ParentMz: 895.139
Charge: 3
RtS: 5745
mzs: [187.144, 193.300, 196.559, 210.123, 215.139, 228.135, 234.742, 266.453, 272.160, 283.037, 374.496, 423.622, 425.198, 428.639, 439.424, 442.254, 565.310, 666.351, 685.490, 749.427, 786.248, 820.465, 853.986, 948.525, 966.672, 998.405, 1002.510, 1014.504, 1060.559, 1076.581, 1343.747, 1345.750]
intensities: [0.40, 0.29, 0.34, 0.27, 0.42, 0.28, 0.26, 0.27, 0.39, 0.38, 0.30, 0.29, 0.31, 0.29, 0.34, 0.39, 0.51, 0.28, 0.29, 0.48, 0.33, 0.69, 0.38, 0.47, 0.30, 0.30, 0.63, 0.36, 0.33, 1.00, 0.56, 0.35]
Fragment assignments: 272.160 is b(3), 565.310 is y(4), 749.427 is y(6), 820.465 is y(7), 948.525 is y(8), 1014.504 is b(9), 1076.581 is y(9), 1343.747 is y(12)
Hits:
- TAVIQC[Carbamidomethyl]VNQPAASPAVQQAAIQVYR (prob. 90%)
Modified residues: carbamidomethylation on C6
Chemical formula: C116H191N35O36S
Matched intensity: 36%
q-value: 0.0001
Order taken from the database: T1-V3, I4-Q9, P10-S13, P14-V16, A20-I21, Q22-R25

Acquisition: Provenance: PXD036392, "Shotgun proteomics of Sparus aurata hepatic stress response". The sample was prepared from Sparus aurata. Experimental condition: material: liver; trial: overcrowding; time: 54 days. Protease for the digest: trypsin. Run on Q Exactive.